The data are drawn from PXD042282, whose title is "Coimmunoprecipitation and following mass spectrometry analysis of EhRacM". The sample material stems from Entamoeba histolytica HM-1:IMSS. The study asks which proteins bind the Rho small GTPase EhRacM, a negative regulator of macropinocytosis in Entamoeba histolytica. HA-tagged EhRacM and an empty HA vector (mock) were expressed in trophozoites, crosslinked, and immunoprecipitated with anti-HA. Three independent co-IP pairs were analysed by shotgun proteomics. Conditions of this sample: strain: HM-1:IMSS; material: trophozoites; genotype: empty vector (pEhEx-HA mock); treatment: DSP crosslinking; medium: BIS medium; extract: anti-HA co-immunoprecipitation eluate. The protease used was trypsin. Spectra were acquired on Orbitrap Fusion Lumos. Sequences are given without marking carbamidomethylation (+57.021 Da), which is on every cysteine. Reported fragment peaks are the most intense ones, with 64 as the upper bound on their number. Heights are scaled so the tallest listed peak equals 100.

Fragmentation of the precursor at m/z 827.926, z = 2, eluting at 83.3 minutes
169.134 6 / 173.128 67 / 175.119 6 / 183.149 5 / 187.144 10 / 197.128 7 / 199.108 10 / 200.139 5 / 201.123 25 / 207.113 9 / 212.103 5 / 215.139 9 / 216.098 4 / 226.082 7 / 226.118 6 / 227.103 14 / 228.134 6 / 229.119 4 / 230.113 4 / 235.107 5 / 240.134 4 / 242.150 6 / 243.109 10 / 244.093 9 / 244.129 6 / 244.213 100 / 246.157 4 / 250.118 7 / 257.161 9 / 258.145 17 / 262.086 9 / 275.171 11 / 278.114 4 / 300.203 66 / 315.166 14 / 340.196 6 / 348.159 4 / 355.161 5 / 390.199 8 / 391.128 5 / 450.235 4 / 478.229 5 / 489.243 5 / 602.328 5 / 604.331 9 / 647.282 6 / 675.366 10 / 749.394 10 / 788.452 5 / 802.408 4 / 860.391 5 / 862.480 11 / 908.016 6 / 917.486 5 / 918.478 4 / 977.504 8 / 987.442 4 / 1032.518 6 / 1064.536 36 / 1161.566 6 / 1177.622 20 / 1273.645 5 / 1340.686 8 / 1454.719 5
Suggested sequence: SLNYLSDLFINEAR
Confidence: confident
Share of listed intensity explained: 33%
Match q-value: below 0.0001
Protein match: Leucine-rich repeat containing protein (EHI_058070, B1N484)
Marked peaks:
mz,ion
173.128,a2
1064.536,y9
201.123,b2
1177.622,y10
315.166,b3
862.480,y7
749.394,y6
1340.686,y11
977.504,y8
175.119,y1
478.229,b4
489.243,y4
602.328,y5
1454.719,y12
450.235,a4
246.157,y2